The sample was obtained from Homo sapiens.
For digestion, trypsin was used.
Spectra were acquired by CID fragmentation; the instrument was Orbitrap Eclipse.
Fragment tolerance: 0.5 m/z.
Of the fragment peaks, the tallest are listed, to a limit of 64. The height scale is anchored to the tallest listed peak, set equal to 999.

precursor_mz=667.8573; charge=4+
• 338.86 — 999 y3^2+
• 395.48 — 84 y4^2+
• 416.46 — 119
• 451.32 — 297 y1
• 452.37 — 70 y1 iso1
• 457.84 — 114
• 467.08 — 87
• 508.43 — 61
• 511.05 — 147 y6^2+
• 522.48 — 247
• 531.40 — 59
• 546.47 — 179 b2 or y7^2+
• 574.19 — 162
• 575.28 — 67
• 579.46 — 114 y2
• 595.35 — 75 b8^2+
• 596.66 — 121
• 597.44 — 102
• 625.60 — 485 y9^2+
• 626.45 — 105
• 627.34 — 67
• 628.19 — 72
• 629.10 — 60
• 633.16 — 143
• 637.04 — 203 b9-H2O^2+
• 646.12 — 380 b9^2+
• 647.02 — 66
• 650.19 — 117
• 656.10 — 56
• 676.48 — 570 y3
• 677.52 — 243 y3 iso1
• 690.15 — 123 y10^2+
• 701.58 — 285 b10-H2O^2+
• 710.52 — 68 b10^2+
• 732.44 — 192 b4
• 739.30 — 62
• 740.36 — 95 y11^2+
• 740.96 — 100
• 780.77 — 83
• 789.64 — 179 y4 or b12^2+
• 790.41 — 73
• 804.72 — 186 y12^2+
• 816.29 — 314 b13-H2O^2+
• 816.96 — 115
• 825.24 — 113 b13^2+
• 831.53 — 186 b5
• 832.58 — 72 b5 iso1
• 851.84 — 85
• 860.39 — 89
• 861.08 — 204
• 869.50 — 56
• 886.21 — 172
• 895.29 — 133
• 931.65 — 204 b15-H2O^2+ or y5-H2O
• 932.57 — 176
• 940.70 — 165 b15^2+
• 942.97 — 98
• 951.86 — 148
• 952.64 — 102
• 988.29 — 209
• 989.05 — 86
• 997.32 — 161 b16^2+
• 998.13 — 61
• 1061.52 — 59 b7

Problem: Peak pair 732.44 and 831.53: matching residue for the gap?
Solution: Subtraction gives 99.09, which matches the residue mass of valine (V) (99.07).

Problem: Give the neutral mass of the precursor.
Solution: The value is 2667.400 Da, the product of (m/z − 1.00728) and 4.

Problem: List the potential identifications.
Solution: (tmtpro)-QLGEVTEQTEGTAAC(cam)IPQK(tmtpro), probability 0.99

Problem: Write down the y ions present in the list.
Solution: y1, y2, y3, y4, y6, y9, y10, y11 and y12.

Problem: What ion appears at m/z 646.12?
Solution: m/z 646.12 is assigned as b9^2+, that is, the first 9 residues (QLGEVTEQT), charge 2+.

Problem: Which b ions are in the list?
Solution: b4, b5, b7, b8, b9, b10, b13, b15 and b16.